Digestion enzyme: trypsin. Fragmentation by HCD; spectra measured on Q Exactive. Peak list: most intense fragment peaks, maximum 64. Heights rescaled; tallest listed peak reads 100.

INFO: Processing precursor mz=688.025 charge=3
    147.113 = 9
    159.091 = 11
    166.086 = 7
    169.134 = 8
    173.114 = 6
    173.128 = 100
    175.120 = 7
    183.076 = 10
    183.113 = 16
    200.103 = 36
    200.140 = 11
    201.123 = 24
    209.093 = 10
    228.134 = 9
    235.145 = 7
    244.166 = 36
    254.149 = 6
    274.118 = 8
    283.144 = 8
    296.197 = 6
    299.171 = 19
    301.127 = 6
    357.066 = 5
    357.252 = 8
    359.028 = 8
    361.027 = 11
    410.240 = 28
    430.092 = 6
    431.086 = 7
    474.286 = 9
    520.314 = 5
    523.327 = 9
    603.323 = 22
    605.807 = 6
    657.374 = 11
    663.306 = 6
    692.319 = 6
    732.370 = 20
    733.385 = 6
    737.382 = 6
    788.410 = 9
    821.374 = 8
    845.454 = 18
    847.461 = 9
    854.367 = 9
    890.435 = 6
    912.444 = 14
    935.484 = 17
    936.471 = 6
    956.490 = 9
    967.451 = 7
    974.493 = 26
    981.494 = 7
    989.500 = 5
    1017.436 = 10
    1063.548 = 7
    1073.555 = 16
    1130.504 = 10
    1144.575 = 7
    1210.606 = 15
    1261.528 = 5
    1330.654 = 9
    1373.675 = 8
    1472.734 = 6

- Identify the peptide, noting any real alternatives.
  LANQYSVNVVEIEEWLR, near certain, 99%

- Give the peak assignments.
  {"175.120": "y1", "474.286": "y3", "603.323": "y4", "732.370": "y5", "845.454": "y6", "974.493": "y7", "1073.555": "y8", "299.171": "b3", "890.435": "b8", "989.500": "b9", "956.490": "y7-18", "159.091": "imm. W"}

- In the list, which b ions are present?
  b3, b8 and b9.

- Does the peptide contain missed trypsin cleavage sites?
  No missed cleavages.